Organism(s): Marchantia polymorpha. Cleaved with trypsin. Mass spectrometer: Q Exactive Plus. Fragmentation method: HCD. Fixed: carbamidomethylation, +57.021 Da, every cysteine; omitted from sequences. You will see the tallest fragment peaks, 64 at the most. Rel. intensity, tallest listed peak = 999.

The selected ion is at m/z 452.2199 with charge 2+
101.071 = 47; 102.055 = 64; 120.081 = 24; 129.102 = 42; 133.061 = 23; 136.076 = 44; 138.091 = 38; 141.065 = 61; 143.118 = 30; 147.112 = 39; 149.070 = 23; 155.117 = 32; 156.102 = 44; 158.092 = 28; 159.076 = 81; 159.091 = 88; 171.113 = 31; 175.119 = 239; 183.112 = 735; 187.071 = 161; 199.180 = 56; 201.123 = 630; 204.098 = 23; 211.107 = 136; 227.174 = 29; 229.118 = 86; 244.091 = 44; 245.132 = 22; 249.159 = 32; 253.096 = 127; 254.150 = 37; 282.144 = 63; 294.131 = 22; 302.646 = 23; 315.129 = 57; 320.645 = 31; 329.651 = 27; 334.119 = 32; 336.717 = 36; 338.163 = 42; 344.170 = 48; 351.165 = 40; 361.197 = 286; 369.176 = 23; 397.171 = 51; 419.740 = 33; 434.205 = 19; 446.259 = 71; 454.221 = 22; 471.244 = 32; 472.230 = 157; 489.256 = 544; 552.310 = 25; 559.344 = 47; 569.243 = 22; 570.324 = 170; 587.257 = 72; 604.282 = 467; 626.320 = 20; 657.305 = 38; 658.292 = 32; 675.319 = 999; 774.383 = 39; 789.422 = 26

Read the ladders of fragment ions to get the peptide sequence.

Neutral mass 902.425 Da (precursor m/z 452.2199, 2+).

y-ion series, C-terminus onward, starting at 19.018 (water plus a proton):
y1 175.119: +156.101 = R
y2 361.197: +186.078 = W
y3 489.256: +128.059 = Q
y4 604.282: +115.026 = D
y5 675.319: +71.037 = A
y6 774.383: +99.064 = V
Gap between the last y ion and the whole peptide (MH+): 129.05 = E

Assigned peptide EVADQWR, theoretical mass 902.425 Da.

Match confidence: very strong
Ion assignments:
mz,ion
675.319,y5
201.123,a2
489.256,y3
604.282,y4
361.197,y2
175.119,y1
187.071,int(AD)
472.230,y3-17
211.107,b2-18
159.091,W immonium
229.118,b2
159.076,int(AD-28)
587.257,y4-17
102.055,a1
282.144,b3-18
315.129,int(ADQ)
397.171,b4-18
344.170,y2-17
101.071,Q immonium
244.091,int(DQ)
338.163,y5^2
774.383,y6
657.305,y5-18
658.292,y5-17
471.244,y3-18
171.113,int(VA)
143.118,int(VA-28)
158.092,y1-17
329.651,y5-17^2
302.646,y4^2
294.131,y4-17^2